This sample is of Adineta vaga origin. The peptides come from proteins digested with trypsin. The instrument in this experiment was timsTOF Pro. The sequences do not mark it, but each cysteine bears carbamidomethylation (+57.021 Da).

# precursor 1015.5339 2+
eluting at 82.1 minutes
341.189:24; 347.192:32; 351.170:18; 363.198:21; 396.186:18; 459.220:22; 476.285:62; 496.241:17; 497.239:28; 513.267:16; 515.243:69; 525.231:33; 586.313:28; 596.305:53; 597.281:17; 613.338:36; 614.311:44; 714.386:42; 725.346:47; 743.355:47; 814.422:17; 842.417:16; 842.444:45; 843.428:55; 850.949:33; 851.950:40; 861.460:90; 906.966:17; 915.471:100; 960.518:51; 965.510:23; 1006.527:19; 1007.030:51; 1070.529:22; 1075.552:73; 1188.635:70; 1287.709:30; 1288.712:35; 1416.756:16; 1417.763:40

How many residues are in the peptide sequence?
18 residues in total.

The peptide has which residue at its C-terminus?
Arginine (R)

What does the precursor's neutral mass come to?
A neutral mass of 2029.053 Da follows from (m/z − 1.00728) × 2.

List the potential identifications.
TVEQGVEVLDVFTHLSTR (0.99)

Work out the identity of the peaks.
915.47 (y16^2), 861.46 (y7), 1075.55 (y9), 1188.64 (y10), 515.24 (b5), 476.29 (y4), 596.31 (b6-18), 1007.03 (p-17^2), 960.52 (y8), 725.35 (b7-18), 743.36 (b7), 842.44 (y15-17^2), 614.31 (b6), 714.39 (y6), 613.34 (y5), 1288.71 (y11 13C), 850.95 (y15^2), 1287.71 (y11), 497.24 (b5-18), 586.31 (y10-17^2), 1070.53 (b10), 363.20 (y3), 1006.53 (p-18^2), 597.28 (b6-17), 906.97 (y16-17^2), 842.42 (b8), 1416.76 (y12)

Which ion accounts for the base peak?
m/z 915.471 is due to y16^2, that is, the last 16 residues (EQGVEVLDVFTHLSTR), charge 2+.